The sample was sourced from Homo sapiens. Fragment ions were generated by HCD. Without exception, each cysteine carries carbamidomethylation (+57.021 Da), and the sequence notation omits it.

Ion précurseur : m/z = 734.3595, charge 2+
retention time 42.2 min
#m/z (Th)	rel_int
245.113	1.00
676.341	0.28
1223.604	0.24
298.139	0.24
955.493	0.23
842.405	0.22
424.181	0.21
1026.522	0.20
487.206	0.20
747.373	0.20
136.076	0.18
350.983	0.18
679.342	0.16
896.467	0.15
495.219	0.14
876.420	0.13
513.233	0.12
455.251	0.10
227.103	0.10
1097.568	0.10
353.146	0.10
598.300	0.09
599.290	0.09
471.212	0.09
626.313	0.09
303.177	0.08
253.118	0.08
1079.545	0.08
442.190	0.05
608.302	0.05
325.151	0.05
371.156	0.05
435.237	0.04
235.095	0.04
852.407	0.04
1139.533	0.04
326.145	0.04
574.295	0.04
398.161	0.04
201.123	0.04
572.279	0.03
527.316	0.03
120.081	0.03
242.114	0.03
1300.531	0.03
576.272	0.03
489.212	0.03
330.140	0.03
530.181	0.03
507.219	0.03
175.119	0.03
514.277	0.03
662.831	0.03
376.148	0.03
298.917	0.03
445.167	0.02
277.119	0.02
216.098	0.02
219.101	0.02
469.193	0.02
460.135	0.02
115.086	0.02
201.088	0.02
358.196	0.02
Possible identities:
#1 SGPEAALYSHPLPE	0.99
Modified residues: none | Elemental formula: C66H98N16O22 | Calculated monoisotopic mass: 1466.7042 Da | Cleavages seen: 10 of 13 | Taxon: Homo sapiens | Observed mass: 1466.704 Da | Order not shown by the fragments: S1-P3, P13-E14
Fragment annotation: y2 (245.113) | y3 (358.196) | y4 (455.251) | y6 (679.342) | y7 (842.405) | y8 (955.493) | y9 (1026.522) | y10 (1097.568) | b3 (242.114) | b4 (371.156) | b5 (442.190) | b6 (513.233) | b7 (626.313) | b9 (876.420) | b12 (1223.604) | y2-H2O (227.103) | y5-H2O (574.295) | y10-H2O (1079.545) | b4-H2O (353.146) | b5-H2O (424.181) | b6-H2O (495.219) | b7-H2O (608.302) | EA internal (201.088) | PEA internal (298.139) | SHPL internal (435.237) | Y immonium (136.076)
Apparently also in the isolation window: SGANDFEAPFEQR, charge 2, m/z 734.33; its peaks: y1 (175.119) | b3 (216.098) | y2 (303.177) | b4 (330.140) | b5 (445.167) | y5 (676.341)